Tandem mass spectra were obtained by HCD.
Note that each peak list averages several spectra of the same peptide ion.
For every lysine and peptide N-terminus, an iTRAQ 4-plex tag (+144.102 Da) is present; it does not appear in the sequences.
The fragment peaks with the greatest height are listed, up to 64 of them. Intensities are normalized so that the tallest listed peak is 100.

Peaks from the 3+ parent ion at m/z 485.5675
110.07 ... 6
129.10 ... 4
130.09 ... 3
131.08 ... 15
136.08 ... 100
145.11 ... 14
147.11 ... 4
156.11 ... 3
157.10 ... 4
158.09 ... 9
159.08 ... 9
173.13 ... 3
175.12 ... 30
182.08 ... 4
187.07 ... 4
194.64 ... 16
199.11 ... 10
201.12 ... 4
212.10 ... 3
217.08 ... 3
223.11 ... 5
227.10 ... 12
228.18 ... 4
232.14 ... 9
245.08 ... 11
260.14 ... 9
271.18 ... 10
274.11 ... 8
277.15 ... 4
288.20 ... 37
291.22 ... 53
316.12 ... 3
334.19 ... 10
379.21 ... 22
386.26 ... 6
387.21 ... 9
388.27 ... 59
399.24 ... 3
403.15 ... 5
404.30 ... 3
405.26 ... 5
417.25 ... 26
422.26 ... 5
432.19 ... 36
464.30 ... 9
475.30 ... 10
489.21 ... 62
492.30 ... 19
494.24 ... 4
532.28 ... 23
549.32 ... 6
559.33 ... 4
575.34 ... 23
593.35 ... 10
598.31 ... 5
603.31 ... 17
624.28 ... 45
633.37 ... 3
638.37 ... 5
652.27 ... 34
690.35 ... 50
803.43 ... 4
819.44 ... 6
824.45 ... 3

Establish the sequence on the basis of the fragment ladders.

The precursor has m/z 485.5675 and charge 3+, which gives a neutral mass of 1453.681 Da.

From a start of water plus a proton (19.018), the y ions read from the C-terminal end:
y1 175.12: +156.10 = R
y2 288.20: +113.08 = L/I
y3 417.25: +129.05 = E
y4 532.28: +115.03 = D
y5 603.31: +71.03 = A
y6 690.35: +87.04 = S
y7 803.43: +113.08 = L/I
Gap from the last y ion to MH+: 651.26 = a gap that this step does not resolve

With a proton (1.007) as the starting point, the b ladder from the N-terminus reads:
b1 260.14: +259.13 = D with the terminal +144.10
b3 432.19: +172.05 = a gap, perhaps D + G
b4 489.21: +57.02 = G
b5 652.27: +163.06 = Y

Result: D[172.05 Da]GYLSADELR, incomplete where a mass is shown. Each L may be isoleucine.

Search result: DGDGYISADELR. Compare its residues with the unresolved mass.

GD accounts for the 172.05 gap (calc. 172.048).
Whole peptide: calculated 1453.681 Da, measured 1453.681.

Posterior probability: 0.99
Annotation: 131.08: int(SA-28), 136.08: imm. Y, 145.11: tag ion, 158.09: y1-17, 159.08: int(SA), 173.13: int(IS-28), 175.12: y1, 187.07: int(AD), 201.12: int(IS), 217.08: int(DE-28), 232.14: a1, 245.08: int(DE), 260.14: b1, 271.18: y2-17, 274.11: int(SAD), 288.20: y2, 316.12: int(ADE), 399.24: y3-18, 403.15: int(SADE), 417.25: y3, 432.19: b3, 489.21: b4, 532.28: y4, 603.31: y5, 624.28: a5, 652.27: b5, 690.35: y6, 803.43: y7